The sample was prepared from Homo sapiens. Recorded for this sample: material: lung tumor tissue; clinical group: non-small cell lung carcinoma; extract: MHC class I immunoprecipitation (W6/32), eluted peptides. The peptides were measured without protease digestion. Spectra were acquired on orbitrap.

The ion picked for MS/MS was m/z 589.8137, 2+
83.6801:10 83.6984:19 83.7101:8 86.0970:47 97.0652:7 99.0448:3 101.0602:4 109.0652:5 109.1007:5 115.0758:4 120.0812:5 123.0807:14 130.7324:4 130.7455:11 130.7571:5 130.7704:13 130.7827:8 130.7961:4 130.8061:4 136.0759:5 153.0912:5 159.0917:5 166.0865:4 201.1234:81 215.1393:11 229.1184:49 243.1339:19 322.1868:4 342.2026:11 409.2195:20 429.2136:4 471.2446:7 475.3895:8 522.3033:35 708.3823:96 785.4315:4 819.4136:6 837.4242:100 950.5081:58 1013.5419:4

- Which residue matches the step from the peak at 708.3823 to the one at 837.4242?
  Observed 129.0419, residue mass 129.0426, matched to glutamate (E).

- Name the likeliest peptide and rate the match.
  {"DIIEWLSRF": "99%"}

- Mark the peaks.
  immonium L/I = 86.0970; immonium F = 120.0812; immonium W = 159.0917; y1 = 166.0865; a2 = 201.1234; int(IE-CO) = 215.1393; b2 = 229.1184; int(IE) = 243.1339; y2 = 322.1868; b3 = 342.2026; y3 = 409.2195; int(IEW) = 429.2136; b4 = 471.2446; y4 = 522.3033; y5 = 708.3823; y6-H2O = 819.4136; y6 = 837.4242; y7 = 950.5081; b8 = 1013.5419

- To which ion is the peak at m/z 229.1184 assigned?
  Ion: b2. m/z: 229.1184. Corresponds to the first 2 residues (DI), charge 1+.

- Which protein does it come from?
  Protein NYNRIN (NYNRIN, Q9P2P1), residues 201 to 209.